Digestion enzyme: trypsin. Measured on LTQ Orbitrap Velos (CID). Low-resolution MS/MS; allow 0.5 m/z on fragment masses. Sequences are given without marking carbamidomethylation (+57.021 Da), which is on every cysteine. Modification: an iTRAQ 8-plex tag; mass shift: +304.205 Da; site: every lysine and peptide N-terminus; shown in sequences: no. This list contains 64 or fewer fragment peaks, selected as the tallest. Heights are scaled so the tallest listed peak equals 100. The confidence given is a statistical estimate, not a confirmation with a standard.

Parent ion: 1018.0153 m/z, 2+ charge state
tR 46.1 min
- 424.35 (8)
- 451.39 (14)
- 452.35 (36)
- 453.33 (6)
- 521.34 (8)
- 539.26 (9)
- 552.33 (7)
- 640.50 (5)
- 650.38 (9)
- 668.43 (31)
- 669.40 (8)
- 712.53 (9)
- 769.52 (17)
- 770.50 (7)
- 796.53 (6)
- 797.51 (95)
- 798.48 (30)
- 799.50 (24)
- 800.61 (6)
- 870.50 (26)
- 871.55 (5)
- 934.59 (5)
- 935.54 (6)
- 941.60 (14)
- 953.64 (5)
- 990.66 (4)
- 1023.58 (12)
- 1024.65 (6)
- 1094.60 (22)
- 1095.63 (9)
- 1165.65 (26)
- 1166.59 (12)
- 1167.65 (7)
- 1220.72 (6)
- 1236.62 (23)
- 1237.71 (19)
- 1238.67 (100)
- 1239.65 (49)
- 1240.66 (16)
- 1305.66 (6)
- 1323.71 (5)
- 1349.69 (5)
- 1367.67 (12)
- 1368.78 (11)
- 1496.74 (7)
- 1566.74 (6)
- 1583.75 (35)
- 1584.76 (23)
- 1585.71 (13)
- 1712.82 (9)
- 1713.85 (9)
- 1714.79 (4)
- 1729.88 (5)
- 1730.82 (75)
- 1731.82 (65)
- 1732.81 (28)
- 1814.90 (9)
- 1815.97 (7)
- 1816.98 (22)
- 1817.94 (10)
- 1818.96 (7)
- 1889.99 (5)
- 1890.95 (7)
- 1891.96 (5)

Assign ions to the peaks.
a1 424.35
y1 451.39
b1 452.35
b1 13C 453.33
b2-H2O 521.34
b2 539.26
y2 552.33
a3 640.50
b3-H2O 650.38
b3 668.43
b3 13C 669.40
y3 712.53
a4 769.52
b4 797.51
b4 13C 798.48
y4 799.50
y4 13C 800.61
y5 870.50
y5 13C 871.55
y6 941.60
b6 1023.58
b6 13C 1024.65
b7 1094.60
b7 13C 1095.63
b8 1165.65
b8 13C 1166.59
y9-H2O 1220.72
b9 1236.62
b9 13C 1237.71
y9 1238.67
y9 13C 1239.65
b10-H2O 1305.66
b10 1323.71
y10-H2O 1349.69
y10 1367.67
y10 13C 1368.78
y11 1496.74
y12 1583.75

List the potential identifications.
FSEEPEAAASCTK
ID confidence: 0.99